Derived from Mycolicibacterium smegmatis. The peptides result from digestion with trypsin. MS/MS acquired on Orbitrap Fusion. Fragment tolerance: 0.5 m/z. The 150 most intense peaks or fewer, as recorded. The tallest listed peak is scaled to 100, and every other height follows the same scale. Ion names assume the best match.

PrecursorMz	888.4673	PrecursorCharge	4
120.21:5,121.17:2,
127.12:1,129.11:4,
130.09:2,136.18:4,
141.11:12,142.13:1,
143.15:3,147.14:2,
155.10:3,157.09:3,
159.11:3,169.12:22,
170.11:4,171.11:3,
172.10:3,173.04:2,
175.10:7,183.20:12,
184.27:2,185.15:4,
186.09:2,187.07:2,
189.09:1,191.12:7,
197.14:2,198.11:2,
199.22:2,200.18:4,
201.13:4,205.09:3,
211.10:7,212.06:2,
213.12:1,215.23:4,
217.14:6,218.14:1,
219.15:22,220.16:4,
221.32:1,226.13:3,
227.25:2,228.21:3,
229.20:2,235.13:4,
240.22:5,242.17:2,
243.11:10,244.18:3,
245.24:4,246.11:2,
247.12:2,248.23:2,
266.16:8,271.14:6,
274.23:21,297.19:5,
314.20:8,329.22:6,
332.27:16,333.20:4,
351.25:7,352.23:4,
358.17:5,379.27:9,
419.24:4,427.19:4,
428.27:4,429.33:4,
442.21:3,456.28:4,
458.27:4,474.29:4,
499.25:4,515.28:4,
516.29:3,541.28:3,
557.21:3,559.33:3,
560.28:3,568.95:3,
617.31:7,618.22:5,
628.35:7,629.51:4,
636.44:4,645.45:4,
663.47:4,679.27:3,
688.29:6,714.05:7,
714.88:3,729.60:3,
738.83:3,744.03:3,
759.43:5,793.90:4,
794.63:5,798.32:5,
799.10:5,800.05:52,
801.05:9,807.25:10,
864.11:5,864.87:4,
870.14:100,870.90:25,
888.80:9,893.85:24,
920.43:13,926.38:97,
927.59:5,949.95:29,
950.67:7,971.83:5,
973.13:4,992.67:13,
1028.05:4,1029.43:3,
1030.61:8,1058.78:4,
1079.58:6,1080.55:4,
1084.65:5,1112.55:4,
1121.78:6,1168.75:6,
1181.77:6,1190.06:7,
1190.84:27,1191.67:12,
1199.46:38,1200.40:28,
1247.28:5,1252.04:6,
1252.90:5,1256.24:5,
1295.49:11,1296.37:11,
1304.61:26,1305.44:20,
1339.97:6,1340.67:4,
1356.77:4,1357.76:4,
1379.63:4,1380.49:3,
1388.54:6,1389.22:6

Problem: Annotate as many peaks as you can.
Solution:
- y1, 175.10
- y2, 274.23
- y5, 645.45
- y9, 1084.65
- y13 2+, 807.25
- y21 2+, 1199.46
- y21 3+, 800.05
- y23 3+, 870.14
- y24 3+, 893.85
- y26 3+, 949.95
- y28 3+, 992.67
- b2, 219.15
- b3, 332.27
- y23-H2O 2+, 1295.49
- b3-H2O, 314.20
- a2, 191.12
- y23 2+ or b14-H2O, 1304.61
- imm. W, 159.11

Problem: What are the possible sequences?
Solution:
* FALMNGAAPAPLPAASELTDADRWILGRLEEVR [high, 99%]